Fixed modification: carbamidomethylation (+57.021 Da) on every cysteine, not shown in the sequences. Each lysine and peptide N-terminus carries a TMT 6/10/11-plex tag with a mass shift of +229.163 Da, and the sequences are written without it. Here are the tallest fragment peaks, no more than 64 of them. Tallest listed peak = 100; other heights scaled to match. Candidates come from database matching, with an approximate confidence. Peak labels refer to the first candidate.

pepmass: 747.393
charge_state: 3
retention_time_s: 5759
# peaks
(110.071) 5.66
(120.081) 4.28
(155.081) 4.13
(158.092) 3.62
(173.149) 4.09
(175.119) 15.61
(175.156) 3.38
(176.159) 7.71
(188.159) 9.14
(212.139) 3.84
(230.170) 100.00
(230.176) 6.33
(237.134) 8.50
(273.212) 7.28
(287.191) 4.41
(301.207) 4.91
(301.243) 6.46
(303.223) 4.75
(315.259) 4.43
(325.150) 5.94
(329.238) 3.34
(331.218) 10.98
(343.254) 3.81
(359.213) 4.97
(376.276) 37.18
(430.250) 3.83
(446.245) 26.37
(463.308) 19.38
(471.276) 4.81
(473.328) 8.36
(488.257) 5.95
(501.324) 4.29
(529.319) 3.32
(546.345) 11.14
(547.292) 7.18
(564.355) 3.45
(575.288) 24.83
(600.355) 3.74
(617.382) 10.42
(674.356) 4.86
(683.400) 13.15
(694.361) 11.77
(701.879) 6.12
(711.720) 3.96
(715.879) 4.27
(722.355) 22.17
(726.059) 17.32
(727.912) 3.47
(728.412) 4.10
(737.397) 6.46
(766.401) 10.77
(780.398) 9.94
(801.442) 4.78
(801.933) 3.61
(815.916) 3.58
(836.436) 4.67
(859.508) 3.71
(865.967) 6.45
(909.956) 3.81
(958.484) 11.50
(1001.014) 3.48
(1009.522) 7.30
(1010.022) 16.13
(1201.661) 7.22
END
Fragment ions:
m/z 376.276: y1 +K
m/z 463.308: y2 +S
m/z 331.218: b1 +T
m/z 446.245: b2 +D
m/z 575.288: b3 +E
m/z 722.355: b4 +F
m/z 488.257: b6^2 +PR
m/z 715.879: b11^2
m/z 780.398: b12^2 +E
m/z 815.916: b13^2 +A
m/z 546.345: y3-CH4SO
m/z 617.382: y4-CH4SO
m/z 859.508: y6-CH4SO
m/z 1201.661: y10-CH4SO
m/z 958.484: b6-NH3
m/z 303.223: a1
m/z 547.292: a3
m/z 694.361: a4
m/z 726.059: prec-CH4SO^3
m/z 120.081: imm. F
m/z 230.170: whole tag
Suggested sequence: TDEFPRPGSTLEAM[+15.9949]SK, secure
PTMs: oxidation on M14
Chemical formula: C91[13C]8H160N22[15N]2O32S
Calculated monoisotopic mass: 2239.1560 Da
Share of listed intensity explained: 58%
Cleavages seen: 10 of 15
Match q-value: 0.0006
Protein: Sterol O-acyltransferase 2 (ACAT2, A0A0B8RZS7)

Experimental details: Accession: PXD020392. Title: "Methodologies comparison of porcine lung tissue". Organism(s): Sus scrofa domesticus. The study compares lung proteomes of control pigs and pigs that breathed hydrogen sulfide, using this as a test case for MS2, SPS-MS3 and real-time-search MS3 acquisition of TMT-labelled peptides. All conditions are pooled in one TMT 11-plex, so each run holds a mix of control and H2S samples and differs only in acquisition method. Sample details: material: lung tissue; tmt mix: control and hydrogen sulfide inhalation lung samples; fraction: fraction 4. Protein digestion was performed with trypsin. Instrument: Orbitrap Fusion Lumos; fragmentation: HCD.